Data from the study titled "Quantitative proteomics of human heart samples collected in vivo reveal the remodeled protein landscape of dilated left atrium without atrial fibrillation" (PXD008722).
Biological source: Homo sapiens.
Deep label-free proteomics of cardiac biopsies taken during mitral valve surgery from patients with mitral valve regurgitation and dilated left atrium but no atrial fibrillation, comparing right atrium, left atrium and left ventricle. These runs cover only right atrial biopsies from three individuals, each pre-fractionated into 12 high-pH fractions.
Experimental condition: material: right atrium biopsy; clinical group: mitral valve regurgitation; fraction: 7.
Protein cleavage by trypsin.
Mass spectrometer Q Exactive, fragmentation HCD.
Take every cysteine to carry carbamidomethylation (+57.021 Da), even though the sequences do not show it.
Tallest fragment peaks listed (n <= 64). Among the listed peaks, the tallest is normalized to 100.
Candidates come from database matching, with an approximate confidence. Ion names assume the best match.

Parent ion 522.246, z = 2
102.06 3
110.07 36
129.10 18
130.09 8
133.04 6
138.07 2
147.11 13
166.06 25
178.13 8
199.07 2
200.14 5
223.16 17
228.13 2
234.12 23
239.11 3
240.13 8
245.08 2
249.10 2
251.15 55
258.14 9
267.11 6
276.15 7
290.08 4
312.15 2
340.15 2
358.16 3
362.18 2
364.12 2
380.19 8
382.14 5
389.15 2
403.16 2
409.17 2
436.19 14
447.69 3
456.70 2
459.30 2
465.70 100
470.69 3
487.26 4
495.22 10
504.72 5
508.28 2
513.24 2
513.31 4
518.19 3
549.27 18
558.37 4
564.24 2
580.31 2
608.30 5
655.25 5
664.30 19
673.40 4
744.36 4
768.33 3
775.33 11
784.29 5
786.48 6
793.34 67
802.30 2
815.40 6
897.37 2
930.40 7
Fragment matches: E immonium at 102.06, H immonium at 110.07, y1-H2O at 129.10, y1-NH3 at 130.09, C(cam) immonium at 133.04, y1 at 147.11, a2 at 223.16, internal HE-CO at 239.11, internal ED at 245.08, internal HE-H2O at 249.10, b2 at 251.15, y2-H2O at 258.14, internal HE at 267.11, y2 at 276.15, internal CE at 290.08, internal EDL-H2O at 340.15, internal EDL at 358.16, b3-H2O at 362.18, internal HED-H2O at 364.12, b3 at 380.19, internal HED at 382.14, internal DLC at 389.15, internal LCE at 403.16, y3 at 436.19, y7-H2O^2 at 456.70, y7^2 at 465.70, b4 at 495.22, precursor-H2O^2 at 513.24, internal EDLC at 518.19, y4 at 549.27, a5 at 580.31, b5 at 608.30, y5 at 664.30, b6 at 768.33, y6-H2O at 775.33, y6 at 793.34, b7 at 897.37, y7 at 930.40
Candidate peptides:
1. LHEDLCEK (confidence 99%)
Modified residues: only the fixed ones
Bond coverage: 7 of 7
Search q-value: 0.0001
Taxon: Homo sapiens